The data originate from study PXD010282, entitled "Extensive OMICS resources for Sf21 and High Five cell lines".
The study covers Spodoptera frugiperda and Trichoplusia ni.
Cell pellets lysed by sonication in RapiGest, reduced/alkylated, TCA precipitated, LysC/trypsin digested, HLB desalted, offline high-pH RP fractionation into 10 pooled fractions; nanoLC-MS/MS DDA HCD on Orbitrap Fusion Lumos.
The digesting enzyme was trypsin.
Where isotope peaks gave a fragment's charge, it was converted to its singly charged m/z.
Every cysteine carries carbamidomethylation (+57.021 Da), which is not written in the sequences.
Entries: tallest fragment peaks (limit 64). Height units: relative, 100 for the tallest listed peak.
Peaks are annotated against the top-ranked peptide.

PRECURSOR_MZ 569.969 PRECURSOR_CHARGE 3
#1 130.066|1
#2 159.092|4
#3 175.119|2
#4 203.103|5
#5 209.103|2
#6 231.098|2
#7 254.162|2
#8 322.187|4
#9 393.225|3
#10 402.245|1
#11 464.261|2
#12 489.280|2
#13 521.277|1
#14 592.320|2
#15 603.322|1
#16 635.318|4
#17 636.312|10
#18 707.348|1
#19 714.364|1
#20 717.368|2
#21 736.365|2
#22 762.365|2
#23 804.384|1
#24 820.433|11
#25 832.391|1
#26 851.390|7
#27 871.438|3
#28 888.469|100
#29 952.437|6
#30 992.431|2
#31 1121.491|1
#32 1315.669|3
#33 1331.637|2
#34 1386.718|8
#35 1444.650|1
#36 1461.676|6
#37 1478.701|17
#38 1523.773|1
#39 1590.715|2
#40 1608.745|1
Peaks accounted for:
175.119  y1
635.318  y5
888.469  y7
1315.669  y11
1386.718  y12
1523.773  y13
322.187  b3
393.225  b4
464.261  b5
592.320  b6
820.433  b8
871.438  y7-NH3
209.103  int. AH
254.162  int. PR
Plausible peptides:
1. LAHAAQLDPRPEYAR [99%]
Mods: none | Chemical formula: C75H118N24O22 | Theoretical neutral mass: 1706.8853 Da | Bond coverage: 8 of 14